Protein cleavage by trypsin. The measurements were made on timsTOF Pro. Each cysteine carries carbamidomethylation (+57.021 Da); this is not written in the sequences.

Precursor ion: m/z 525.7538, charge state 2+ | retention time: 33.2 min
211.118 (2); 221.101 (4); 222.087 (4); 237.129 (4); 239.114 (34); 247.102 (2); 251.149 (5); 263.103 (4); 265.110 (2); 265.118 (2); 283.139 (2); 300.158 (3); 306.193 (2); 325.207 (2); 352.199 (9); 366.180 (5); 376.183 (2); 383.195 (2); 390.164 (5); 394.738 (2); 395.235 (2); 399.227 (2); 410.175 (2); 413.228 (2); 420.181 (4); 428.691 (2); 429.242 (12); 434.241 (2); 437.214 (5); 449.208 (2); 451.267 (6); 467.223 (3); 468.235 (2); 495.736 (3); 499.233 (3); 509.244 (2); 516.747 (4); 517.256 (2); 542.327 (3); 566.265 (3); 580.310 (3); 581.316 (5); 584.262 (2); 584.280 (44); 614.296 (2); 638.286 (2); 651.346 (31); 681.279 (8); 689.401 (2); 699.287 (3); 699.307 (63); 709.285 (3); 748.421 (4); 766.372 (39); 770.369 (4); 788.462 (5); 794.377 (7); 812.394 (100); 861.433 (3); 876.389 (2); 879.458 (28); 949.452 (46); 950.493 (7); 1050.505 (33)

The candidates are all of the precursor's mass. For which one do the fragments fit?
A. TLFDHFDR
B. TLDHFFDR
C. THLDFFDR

Select C (THLDFFDR). Match counts for b and y ions: 4 for A, 6 for B and 10 for C.

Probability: 99%
Peaks accounted for:
m/z 211.118: a2
m/z 221.101: b2-H2O
m/z 239.114: b2
m/z 251.149: int. HL
m/z 263.103: int. DF
m/z 352.199: b3
m/z 366.180: int. HLD
m/z 420.181: y3-NH3
m/z 437.214: y3
m/z 449.208: b4-H2O
m/z 467.223: b4
m/z 516.747: prec-H2O^2+
m/z 566.265: y4-H2O
m/z 584.280: y4
m/z 614.296: b5
m/z 699.307: y5
m/z 794.377: y6-H2O
m/z 812.394: y6
m/z 876.389: b7
m/z 949.452: y7
m/z 1050.505: prec
Looks chimeric with: VALDAEYLR, charge 2, m/z 525.28; its peaks: y3 451.267, y4 580.310, y5 651.346, y6 766.372, y7 879.458, y8 950.493